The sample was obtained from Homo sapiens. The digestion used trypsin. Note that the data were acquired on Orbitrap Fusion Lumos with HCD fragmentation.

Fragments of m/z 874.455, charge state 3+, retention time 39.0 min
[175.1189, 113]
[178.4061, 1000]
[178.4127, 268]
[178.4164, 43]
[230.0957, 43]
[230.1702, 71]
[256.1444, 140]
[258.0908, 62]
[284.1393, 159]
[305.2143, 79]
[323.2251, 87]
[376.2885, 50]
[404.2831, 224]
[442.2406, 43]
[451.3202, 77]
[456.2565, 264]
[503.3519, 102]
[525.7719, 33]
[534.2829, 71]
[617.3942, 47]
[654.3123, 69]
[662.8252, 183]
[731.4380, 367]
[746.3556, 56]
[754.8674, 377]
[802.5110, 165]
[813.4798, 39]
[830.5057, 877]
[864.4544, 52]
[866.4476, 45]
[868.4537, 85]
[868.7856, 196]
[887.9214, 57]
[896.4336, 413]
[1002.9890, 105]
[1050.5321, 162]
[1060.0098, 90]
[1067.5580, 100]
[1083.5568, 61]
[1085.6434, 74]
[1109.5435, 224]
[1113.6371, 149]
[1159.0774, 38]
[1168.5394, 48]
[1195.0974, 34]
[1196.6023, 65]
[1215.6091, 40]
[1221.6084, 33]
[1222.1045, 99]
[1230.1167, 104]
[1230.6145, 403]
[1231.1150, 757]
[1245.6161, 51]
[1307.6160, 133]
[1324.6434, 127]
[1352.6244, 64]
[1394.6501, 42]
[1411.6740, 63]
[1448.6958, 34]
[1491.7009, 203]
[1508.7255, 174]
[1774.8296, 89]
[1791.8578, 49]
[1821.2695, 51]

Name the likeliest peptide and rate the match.
[TMTpro]-VVNGGVPWPSPC[Carbamidomethyl]PSPSSRPPSR
Certainty: 0.99

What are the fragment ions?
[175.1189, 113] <y1>
[178.4061, 1000] <unassigned>
[178.4127, 268] <unassigned>
[178.4164, 43] <unassigned>
[230.0957, 43] <int(PC[Carbamidomethyl]-CO)>
[230.1702, 71] <unassigned>
[256.1444, 140] <int(PW-CO)>
[258.0908, 62] <int(PC[Carbamidomethyl])>
[284.1393, 159] <int(PW)>
[305.2143, 79] <tag ion>
[323.2251, 87] <unassigned>
[376.2885, 50] <a1>
[404.2831, 224] <b1>
[442.2406, 43] <y8++>
[451.3202, 77] <unassigned>
[456.2565, 264] <y4>
[503.3519, 102] <b2>
[525.7719, 33] <y10-NH3++>
[534.2829, 71] <y10++>
[617.3942, 47] <b3>
[654.3123, 69] <y12-NH3++>
[662.8252, 183] <y12++>
[731.4380, 367] <b5>
[746.3556, 56] <y14-NH3++>
[754.8674, 377] <y14++>
[802.5110, 165] <a6>
[813.4798, 39] <b6-NH3>
[830.5057, 877] <b6>
[864.4544, 52] <unassigned>
[866.4476, 45] <y8-NH3>
[868.4537, 85] <prec-H2O+++>
[868.7856, 196] <prec-NH3+++>
[887.9214, 57] <y16-NH3++>
[896.4336, 413] <y16++>
[1002.9890, 105] <y19++>
[1050.5321, 162] <y10-NH3>
[1060.0098, 90] <y20++>
[1067.5580, 100] <y10>
[1083.5568, 61] <b18++>
[1085.6434, 74] <a8>
[1109.5435, 224] <y21++>
[1113.6371, 149] <b8>
[1159.0774, 38] <unassigned>
[1168.5394, 48] <unassigned>
[1195.0974, 34] <unassigned>
[1196.6023, 65] <unassigned>
[1215.6091, 40] <b21-NH3++>
[1221.6084, 33] <unassigned>
[1222.1045, 99] <unassigned>
[1230.1167, 104] <unassigned>
[1230.6145, 403] <unassigned>
[1231.1150, 757] <unassigned>
[1245.6161, 51] <unassigned>
[1307.6160, 133] <y12-NH3>
[1324.6434, 127] <y12>
[1352.6244, 64] <unassigned>
[1394.6501, 42] <y13-NH3>
[1411.6740, 63] <y13>
[1448.6958, 34] <unassigned>
[1491.7009, 203] <y14-NH3>
[1508.7255, 174] <y14>
[1774.8296, 89] <y16-NH3>
[1791.8578, 49] <y16>
[1821.2695, 51] <unassigned>

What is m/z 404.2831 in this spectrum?
It is b1 at m/z 404.2831: the first residue (V), charge 1+.